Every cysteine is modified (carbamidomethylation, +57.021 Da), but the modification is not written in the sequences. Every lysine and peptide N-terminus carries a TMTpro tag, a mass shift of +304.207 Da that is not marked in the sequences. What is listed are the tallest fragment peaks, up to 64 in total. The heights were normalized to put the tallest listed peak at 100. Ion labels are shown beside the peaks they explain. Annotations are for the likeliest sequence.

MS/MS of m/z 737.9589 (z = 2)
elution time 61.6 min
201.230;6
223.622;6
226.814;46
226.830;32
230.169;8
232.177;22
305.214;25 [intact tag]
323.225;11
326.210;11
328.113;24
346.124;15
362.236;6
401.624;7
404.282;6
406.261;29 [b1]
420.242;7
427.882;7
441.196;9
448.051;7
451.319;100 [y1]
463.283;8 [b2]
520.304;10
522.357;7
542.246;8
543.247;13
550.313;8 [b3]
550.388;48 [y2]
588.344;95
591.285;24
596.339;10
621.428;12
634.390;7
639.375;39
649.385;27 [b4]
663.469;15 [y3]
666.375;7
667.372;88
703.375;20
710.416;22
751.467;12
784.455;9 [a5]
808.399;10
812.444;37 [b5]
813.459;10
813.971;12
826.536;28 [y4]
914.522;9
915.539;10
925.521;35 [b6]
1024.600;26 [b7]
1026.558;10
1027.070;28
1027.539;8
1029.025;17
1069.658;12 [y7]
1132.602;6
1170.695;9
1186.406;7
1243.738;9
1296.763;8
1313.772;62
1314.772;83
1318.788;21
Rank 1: TGSVYIVK
Posterior probability: 99%
Next best: none close
Molecular formula: C56[13C]14H117N11[15N]4O18; Calculated monoisotopic mass: 1473.9052 Da; Mass error: -1.3 ppm; Bond coverage: 7 of 7; Neutral mass: 1473.903 Da

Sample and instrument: Peptides were produced with trypsin as the protease. Measurements were performed with Orbitrap Fusion Lumos as the instrument.